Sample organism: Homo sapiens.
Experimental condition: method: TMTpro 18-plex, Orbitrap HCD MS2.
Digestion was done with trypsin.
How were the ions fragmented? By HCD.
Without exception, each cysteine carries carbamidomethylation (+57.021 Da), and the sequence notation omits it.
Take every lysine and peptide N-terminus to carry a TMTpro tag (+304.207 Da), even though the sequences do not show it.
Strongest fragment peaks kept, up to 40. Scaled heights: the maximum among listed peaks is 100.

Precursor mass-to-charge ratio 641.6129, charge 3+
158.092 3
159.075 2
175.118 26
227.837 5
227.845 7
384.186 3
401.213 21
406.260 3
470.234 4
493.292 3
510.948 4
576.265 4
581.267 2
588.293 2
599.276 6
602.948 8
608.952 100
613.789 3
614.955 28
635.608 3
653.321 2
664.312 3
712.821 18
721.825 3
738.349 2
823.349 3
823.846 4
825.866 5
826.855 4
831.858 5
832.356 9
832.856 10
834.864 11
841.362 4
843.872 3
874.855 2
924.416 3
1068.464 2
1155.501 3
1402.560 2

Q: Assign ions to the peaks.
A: y1 = 175.118, y3 = 401.213, b1 = 406.260, b2 = 493.292, b3 = 653.321, b9(2+) = 613.789, b13(2+) = 874.855, y1-NH3 = 158.092, y3-NH3 = 384.186, y4-H3PO4 = 470.234, y5-H3PO4 = 599.276, b11-H3PO4(2+) = 712.821, b13-H3PO4(2+) = 825.866, p-H3PO4(3+) = 608.952, p-H2O(3+) = 635.608

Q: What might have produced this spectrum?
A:
1) TSCSGSGERES(ph)PER 0.99

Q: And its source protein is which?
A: tRNA endonuclease ANKZF1 (ANKZF1, Q9H8Y5), residues 46 to 59.

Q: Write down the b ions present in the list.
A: b1, b2, b3, b9 and b13.

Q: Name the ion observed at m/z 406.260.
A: The m/z 406.260 peak is b1, meaning the first residue (T), charge 1+.

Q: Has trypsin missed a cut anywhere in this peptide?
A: The number of missed sites is 1: after R9.